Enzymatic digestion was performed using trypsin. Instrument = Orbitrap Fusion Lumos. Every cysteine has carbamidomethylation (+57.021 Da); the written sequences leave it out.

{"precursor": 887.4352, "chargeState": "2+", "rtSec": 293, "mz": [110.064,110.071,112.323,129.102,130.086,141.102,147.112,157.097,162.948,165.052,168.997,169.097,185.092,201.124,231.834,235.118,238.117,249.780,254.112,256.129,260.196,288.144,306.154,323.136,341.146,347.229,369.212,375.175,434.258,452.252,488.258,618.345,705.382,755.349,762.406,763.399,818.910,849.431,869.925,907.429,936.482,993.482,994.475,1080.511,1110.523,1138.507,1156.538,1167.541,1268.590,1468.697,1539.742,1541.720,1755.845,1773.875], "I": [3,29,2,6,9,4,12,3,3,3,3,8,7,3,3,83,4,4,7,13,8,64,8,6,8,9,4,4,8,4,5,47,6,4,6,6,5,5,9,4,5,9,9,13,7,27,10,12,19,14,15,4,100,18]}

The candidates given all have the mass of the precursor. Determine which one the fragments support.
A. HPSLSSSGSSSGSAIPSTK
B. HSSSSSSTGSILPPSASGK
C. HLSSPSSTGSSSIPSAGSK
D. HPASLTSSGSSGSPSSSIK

Candidate D. b and y ion matches: 4 for A, 2 for B, 2 for C and 19 for D.

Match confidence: confident
Ions assigned: 235.118 b2, 288.144 b3-H2O, 618.345 y6, 110.071 H immonium, 1138.507 b13-H2O, 1268.590 y14, 1539.742 y17, 1468.697 y16, 256.129 PAS internal, 1080.511 y12, 1167.541 y13, 147.112 y1, 1156.538 b13, 130.086 y1-NH3, 994.475 b11-H2O, 347.229 y3, 993.482 y11, 434.258 y4, 260.196 y2, 306.154 b3, 169.097 PA internal, 185.092 SP internal, 129.102 y1-H2O, 705.382 y7, 762.406 y8, 849.431 y9, 818.910 y18++, 936.482 y10, 488.258 b5-H2O, 238.117 PAS-H2O internal, 907.429 b10-H2O, 369.212 PASL internal, 375.175 b4-H2O, 141.102 PA-CO internal, 201.124 SL internal, 157.097 SP-CO internal